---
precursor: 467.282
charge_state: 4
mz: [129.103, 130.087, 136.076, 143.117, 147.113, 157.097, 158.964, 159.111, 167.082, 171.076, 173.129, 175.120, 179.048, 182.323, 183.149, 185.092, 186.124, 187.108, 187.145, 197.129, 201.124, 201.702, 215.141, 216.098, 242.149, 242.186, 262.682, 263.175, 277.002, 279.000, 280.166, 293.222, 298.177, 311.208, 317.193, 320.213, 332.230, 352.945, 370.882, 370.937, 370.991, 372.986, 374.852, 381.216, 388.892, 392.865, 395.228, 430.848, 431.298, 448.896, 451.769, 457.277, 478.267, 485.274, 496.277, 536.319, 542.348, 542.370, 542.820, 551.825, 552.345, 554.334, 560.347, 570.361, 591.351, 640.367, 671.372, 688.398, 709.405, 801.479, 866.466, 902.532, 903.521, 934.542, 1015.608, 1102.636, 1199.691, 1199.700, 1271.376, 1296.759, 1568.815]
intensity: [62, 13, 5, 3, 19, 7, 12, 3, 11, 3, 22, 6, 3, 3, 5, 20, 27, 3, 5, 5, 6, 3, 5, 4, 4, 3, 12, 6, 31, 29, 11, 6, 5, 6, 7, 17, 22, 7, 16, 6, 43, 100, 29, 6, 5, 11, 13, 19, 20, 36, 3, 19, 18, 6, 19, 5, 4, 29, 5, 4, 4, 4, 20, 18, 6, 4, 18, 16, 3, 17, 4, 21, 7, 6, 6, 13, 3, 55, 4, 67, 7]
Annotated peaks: y(1) (147.113), y(3) (332.230), y(4) (431.298), y(6) (688.398), y(7) (801.479), y(8) (902.532), y(8)^2 (451.769), y(9) (1015.608), y(10)^2 (551.825), y(11) (1199.700), y(12) (1296.759), b(2) (242.186), b(4) (457.277), b(5) (570.361), y(1)-18 (129.103), y(1)-17 (130.087), y(6)-17 (671.372), y(10)-18^2 (542.820), y(11)-18^2 (591.351), y(12)-17^2 (640.367), b(5)-18 (552.345), b(13)-18^2 (709.405), a(5) (542.370), SLP-18 internal (280.166), SLP internal (298.177), SLPP internal (395.228), PPSLT internal (496.277)
Possible sequences:
- LKQSLPPSLTIQEVGKK (confidence 99%)
Elemental formula: C84H148N22O25
Calculated monoisotopic mass: 1865.0986 Da
Backbone bonds with an ion: 12 of 16
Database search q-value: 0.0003
Order taken from the database: L1-K2, Q3-S4, Q12-E13, G15-K16

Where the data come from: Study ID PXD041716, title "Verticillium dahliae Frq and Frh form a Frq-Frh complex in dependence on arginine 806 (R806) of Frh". The material is from Verticillium dahliae JR2. Recorded for this sample: strain: JR2; material: mycelium; medium: simulated xylem medium; time: 2 days; extract: GFP pull-down eluate. The enzyme used for digestion was trypsin. The mass spectrometer was Q Exactive HF. Where isotope peaks gave a fragment's charge, it was converted to its singly charged m/z.